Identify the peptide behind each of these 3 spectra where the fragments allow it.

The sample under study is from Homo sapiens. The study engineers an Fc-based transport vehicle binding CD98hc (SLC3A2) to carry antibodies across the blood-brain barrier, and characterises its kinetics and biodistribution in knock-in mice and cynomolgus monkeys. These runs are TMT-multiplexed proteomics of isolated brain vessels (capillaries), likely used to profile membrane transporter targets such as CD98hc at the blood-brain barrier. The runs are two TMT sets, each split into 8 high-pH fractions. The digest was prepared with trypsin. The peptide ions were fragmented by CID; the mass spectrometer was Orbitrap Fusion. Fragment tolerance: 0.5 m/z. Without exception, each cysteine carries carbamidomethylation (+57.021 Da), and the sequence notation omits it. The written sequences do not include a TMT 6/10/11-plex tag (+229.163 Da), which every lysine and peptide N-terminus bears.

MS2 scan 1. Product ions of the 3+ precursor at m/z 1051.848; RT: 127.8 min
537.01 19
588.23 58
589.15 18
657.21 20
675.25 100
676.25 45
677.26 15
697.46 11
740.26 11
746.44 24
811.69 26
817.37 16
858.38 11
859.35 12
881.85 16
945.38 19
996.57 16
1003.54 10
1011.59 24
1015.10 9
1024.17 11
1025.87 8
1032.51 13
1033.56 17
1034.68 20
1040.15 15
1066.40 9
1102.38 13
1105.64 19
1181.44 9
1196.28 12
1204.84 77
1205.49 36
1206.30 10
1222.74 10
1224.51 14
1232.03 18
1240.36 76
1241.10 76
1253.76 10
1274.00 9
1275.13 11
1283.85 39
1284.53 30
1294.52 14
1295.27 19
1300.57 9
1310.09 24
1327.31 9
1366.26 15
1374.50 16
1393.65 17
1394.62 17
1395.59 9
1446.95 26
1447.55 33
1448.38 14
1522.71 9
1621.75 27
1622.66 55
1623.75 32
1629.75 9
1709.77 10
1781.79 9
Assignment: MSYEGPTAEVVEVSAGGDLSQAASPTGASR (0.90)
Mods: only the fixed ones; Bonds covered: 14 of 29
Assignments: 675.25 is y7, 1204.84 is b22++, 1240.36 is b23++, 588.23 is y6, 676.25 is y7 isotope, 1283.85 is b24++, 1621.75 is b13, 1446.95 is b28++, 746.44 is y8, 945.38 is y10, 589.15 is y6 isotope, 1394.62 is b11 isotope, 1393.65 is b11, 817.37 is y9, 1374.50 is y15, 1294.52 is b10, 1032.51 is y11, 740.26 is b4, 697.46 is b11++, 1522.71 is b12, 1066.40 is b8, 1300.57 is y14-NH3

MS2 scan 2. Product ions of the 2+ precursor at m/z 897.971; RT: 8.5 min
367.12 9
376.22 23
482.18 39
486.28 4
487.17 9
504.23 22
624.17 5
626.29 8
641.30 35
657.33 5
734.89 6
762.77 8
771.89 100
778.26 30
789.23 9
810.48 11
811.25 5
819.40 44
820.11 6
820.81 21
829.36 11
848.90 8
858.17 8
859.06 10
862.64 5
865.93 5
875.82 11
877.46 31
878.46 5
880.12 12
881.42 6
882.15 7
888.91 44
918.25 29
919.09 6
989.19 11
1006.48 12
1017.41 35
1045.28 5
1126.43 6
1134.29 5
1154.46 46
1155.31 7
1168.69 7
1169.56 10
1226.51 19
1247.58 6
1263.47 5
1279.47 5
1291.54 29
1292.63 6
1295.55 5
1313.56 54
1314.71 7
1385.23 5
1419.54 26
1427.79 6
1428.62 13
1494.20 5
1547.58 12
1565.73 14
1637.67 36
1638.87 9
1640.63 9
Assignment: HDSGYEVHHQK (0.99)
Mods: only the fixed ones; Bonds covered: 10 of 10
Assignments: 1313.56 is y9, 1154.46 is b8, 888.91 is p-H2O++, 482.18 is b2, 1017.41 is b7, 641.30 is y3, 877.46 is y5, 778.26 is y4, 918.25 is b6, 1291.54 is b9, 1419.54 is b10, 376.22 is y1, 504.23 is y2, 1226.51 is y8, 1428.62 is y10, 1006.48 is y6, 1169.56 is y7, 367.12 is b1, 789.23 is b5, 487.17 is y2-NH3, 626.29 is b4, 1314.71 is y9 isotope, 1155.31 is b8 isotope, 1126.43 is a8, 1292.63 is b9 isotope, 919.09 is b6 isotope, 1295.55 is y9-H2O, 1263.47 is a9, 878.46 is y5 isotope, 657.33 is y9++, 486.28 is y2-H2O

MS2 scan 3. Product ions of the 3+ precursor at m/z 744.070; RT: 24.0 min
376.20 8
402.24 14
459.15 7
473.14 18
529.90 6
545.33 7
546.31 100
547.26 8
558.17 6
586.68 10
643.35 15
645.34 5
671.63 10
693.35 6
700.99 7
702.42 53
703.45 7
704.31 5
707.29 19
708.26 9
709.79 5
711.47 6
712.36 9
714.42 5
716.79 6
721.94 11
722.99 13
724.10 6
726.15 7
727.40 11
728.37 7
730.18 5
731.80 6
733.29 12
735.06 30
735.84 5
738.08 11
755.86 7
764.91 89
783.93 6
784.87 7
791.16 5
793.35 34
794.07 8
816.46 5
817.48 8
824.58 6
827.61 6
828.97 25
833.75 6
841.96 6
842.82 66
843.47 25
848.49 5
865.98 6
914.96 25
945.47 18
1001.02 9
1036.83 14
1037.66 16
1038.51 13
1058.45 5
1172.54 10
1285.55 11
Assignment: unidentified